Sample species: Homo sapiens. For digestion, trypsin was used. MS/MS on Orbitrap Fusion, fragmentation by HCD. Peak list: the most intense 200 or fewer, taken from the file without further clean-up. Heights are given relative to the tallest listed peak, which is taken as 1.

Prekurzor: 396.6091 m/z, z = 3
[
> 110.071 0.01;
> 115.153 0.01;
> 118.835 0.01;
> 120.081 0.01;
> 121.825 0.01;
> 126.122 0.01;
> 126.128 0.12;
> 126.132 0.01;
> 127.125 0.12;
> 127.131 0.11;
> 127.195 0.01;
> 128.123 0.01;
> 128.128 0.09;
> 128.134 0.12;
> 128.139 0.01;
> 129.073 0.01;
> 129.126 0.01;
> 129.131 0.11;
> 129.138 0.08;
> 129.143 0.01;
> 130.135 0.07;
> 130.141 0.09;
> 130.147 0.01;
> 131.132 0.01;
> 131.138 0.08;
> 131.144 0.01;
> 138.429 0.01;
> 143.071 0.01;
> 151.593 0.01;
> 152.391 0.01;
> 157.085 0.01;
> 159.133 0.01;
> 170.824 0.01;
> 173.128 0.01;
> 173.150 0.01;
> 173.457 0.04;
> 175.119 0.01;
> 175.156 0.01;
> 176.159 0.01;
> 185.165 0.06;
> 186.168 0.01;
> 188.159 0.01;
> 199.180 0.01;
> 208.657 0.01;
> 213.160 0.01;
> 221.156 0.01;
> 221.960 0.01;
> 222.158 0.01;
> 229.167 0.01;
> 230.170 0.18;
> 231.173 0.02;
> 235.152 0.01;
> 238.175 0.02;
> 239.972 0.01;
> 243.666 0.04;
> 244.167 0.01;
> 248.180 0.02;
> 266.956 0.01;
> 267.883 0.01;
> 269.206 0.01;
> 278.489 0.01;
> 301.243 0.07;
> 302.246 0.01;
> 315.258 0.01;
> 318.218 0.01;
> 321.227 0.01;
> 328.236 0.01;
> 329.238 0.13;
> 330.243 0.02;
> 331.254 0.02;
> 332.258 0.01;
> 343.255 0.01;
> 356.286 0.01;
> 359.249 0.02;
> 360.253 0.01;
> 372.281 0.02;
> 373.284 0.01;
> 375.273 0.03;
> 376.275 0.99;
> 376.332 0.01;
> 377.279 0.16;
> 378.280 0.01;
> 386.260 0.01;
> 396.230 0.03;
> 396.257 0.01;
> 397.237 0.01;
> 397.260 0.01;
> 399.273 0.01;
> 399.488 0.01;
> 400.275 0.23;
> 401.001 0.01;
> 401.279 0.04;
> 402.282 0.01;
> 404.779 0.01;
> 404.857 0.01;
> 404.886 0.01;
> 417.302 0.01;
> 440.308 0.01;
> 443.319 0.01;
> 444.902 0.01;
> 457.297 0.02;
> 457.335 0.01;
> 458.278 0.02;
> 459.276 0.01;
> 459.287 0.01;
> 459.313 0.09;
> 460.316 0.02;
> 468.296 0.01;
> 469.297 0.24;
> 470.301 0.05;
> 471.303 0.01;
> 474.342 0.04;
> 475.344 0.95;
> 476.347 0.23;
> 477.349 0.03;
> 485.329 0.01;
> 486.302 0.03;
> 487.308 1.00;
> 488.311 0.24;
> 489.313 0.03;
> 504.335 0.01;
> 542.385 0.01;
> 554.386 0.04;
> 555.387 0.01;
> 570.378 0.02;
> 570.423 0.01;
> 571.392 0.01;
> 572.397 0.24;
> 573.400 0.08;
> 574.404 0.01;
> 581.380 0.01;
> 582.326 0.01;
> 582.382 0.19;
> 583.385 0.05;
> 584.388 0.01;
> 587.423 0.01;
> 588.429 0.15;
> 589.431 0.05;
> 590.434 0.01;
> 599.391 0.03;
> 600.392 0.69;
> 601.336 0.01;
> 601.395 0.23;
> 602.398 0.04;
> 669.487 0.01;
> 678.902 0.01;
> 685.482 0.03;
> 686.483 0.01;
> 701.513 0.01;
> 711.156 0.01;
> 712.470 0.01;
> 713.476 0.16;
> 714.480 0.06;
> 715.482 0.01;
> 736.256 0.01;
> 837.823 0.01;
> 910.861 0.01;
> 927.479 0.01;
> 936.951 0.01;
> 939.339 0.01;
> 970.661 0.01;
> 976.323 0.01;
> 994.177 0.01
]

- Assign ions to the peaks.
  126.122 → tag reporter
126.128 → tag reporter
126.132 → tag reporter
127.125 → tag reporter
127.131 → tag reporter
128.123 → tag reporter
128.128 → tag reporter
128.134 → tag reporter
128.139 → tag reporter
129.126 → tag reporter
129.131 → tag reporter
129.138 → tag reporter
129.143 → tag reporter
130.135 → tag reporter
130.141 → tag reporter
130.147 → tag reporter
131.132 → tag reporter
131.138 → tag reporter
131.144 → tag reporter
185.165 → LV-28 internal
186.168 → LV-28 internal 13C
213.160 → LV internal
230.170 → intact tag
231.173 → intact tag 13C
238.175 → y2^2
301.243 → a1
302.246 → a1 13C
329.238 → b1
330.243 → b1 13C
359.249 → y1-17
360.253 → y1-17 13C
372.281 → a2
373.284 → a2 13C
376.275 → y1
377.279 → y1 13C
378.280 → y1 13C2
386.260 → y5-17^2
400.275 → b2
401.279 → b2 13C
402.282 → b2 13C2
457.335 → y2-18
459.313 → a3
460.316 → a3 13C
469.297 → b3-18
470.301 → b3-18 13C
471.303 → b3-18 13C2
475.344 → y2
476.347 → y2 13C
477.349 → y2 13C2
487.308 → b3
488.311 → b3 13C
489.313 → b3 13C2
572.397 → a4
573.400 → a4 13C
574.404 → a4 13C2
582.382 → b4-18
583.385 → b4-18 13C
584.388 → b4-18 13C2
588.429 → y3
589.431 → y3 13C
590.434 → y3 13C2
600.392 → b4
601.395 → b4 13C
602.398 → b4 13C2
685.482 → a5
686.483 → a5 13C
701.513 → y4
713.476 → b5
714.480 → b5 13C
715.482 → b5 13C2

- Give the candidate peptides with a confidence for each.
  (tmt)-VASLLVK(tmt)
Confidence in the match: very high
Alternative assignments: -

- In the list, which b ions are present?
  b1, b2, b3, b4 and b5.

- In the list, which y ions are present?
  y1, y2, y3 and y4.